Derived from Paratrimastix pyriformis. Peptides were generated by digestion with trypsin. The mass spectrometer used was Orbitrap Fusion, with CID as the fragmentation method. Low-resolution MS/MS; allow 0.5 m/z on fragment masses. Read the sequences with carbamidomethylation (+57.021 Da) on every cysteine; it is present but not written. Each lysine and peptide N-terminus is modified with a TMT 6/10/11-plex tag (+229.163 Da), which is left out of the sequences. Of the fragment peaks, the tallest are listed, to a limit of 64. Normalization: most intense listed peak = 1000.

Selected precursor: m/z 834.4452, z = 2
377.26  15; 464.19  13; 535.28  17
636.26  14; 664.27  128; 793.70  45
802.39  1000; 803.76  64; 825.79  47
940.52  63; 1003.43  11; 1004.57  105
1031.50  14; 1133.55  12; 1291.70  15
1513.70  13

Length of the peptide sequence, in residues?
Peptide length = 11 residues.

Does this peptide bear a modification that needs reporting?
Yes, as follows: oxidation on M9.

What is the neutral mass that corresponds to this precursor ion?
That works out to 1666.876 Da: (m/z − 1.00728) × 2.

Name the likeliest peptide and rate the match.
FSAEPGNVM(ox)NK (secure, 99%)

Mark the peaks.
377.26 b1; 464.19 b2; 535.28 b3; 664.27 b4; 1004.57 y7; 1031.50 b8; 1133.55 y8

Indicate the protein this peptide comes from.
Ribosomal protein L28 (PAPYR_7201, A0ABQ8UG46), residues 25 to 35.

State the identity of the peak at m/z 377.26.
The annotation at m/z 377.26 is b1, which stands for the first residue (F), charge 1+.